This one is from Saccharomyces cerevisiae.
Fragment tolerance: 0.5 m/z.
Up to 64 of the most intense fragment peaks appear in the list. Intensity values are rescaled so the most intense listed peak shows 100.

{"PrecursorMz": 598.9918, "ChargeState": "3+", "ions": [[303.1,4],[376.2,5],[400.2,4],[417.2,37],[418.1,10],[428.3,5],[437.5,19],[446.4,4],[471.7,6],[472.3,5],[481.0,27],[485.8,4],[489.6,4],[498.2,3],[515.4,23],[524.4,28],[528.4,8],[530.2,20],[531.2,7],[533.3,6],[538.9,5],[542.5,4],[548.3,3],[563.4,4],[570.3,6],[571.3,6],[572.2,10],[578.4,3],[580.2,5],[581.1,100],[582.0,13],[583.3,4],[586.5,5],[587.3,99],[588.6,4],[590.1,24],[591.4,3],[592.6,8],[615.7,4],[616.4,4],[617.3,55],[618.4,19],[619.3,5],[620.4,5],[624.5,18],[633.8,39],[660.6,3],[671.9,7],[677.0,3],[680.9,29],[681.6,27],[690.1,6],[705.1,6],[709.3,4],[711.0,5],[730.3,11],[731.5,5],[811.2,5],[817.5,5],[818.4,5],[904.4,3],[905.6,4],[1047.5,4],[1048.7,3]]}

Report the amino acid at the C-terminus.
Arginine, written R.

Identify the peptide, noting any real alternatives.
[TMT6plex]-C[Carbamidomethyl]LLSSTSSLSINQR - 0.99

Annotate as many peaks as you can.
ion	m/z
y2	303.1
y3	417.2
y4	530.2
y5	617.3
y6	730.3
y7	817.5
y8	904.4
b3	616.4
b10++	633.8
b7-H2O++	481.0
b8-H2O++	524.4
b9-H2O++	581.1
b10-H2O++	624.5
b11-H2O++	680.9
b9++ or y11++	590.1
y3 isotope	418.1
y4 isotope	531.2
y5 isotope	618.4
y6 isotope	731.5

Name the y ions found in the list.
y2, y3, y4, y5, y6, y7 and y8.